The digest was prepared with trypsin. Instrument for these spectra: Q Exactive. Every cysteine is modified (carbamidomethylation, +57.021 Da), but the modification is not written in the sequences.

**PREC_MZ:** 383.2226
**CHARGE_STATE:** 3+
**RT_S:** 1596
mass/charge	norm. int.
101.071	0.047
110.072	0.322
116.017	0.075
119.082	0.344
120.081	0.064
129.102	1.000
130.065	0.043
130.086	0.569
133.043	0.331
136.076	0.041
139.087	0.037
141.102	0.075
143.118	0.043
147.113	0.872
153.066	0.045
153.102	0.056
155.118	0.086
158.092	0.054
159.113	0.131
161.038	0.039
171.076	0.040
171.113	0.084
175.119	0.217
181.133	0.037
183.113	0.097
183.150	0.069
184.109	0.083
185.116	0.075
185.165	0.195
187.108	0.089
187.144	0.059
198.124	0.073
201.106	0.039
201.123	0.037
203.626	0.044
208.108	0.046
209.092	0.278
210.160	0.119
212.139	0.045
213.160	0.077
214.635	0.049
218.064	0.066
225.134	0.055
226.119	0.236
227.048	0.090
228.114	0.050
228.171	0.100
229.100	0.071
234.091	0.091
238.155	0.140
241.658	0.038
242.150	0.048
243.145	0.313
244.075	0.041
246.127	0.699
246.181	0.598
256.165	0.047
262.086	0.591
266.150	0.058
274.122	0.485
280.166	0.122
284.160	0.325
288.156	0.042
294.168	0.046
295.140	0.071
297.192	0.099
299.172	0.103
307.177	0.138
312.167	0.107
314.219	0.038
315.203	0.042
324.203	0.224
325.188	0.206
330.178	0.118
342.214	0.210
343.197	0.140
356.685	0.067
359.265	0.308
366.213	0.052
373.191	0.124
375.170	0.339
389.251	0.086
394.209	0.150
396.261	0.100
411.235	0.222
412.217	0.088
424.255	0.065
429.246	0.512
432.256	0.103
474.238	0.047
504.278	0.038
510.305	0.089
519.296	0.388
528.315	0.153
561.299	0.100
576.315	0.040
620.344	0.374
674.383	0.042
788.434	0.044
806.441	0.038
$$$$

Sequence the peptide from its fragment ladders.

Charge 3+ and m/z 383.2226 put the neutral mass of the precursor at 1146.646 Da.

y series (read from the C-terminus; start 19.018, water plus a proton):
y1 147.113: +128.095 = K
y2 246.181: +99.068 = V
y3 359.265: +113.084 = L/I
y4 519.296: +160.031 = C(+57.02)
y5 620.344: +101.048 = T
y? 806.441: +186.097 = perhaps W, or S + V (order unknown)
From the end of the y ladder to the whole peptide (MH+): 341.21 = a gap, left open

From the N-terminus, the b series, with one proton (1.007) as its origin:
b2 243.145: +242.138 = perhaps E + L/I, or K + N (order unknown)
b3 342.214: +99.069 = V
b4 429.246: +87.032 = S
b5 528.315: +99.069 = V

Reading, N- to C-terminus: (242.138 Da)VSVTCLVK (unresolved stretches are given as masses). Leu and Ile weigh the same, so both are written L.

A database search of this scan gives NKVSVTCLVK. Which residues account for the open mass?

242.138 = NK (calculated 242.138)
Its calculated mass is 1146.643 Da, and the precursor gives 1146.646.

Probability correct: 99%
Identified fragments: 129.102 (y1-18), 130.086 (y1-17), 133.043 (immonium C(cam)), 147.113 (y1), 225.134 (b2-18), 226.119 (b2-17), 228.171 (y2-18), 243.145 (b2), 246.181 (y2), 288.156 (int SVT), 297.192 (int KVS-18), 314.219 (a3), 315.203 (int KVS), 324.203 (b3-18), 325.188 (b3-17), 342.214 (b3), 359.265 (y3), 373.191 (int CLV), 375.170 (int TCL), 411.235 (b4-18), 412.217 (b4-17), 429.246 (b4), 474.238 (int VTCL), 510.305 (b5-18), 519.296 (y4), 528.315 (b5), 620.344 (y5), 788.434 (y7-18), 806.441 (y7)
Likely interfering peptide: LDHRPPHIGDTLR/4 at m/z 382.46, with 175.119 (y1), 389.251 (y3), 504.278 (y4), 561.299 (y5), 674.383 (y6)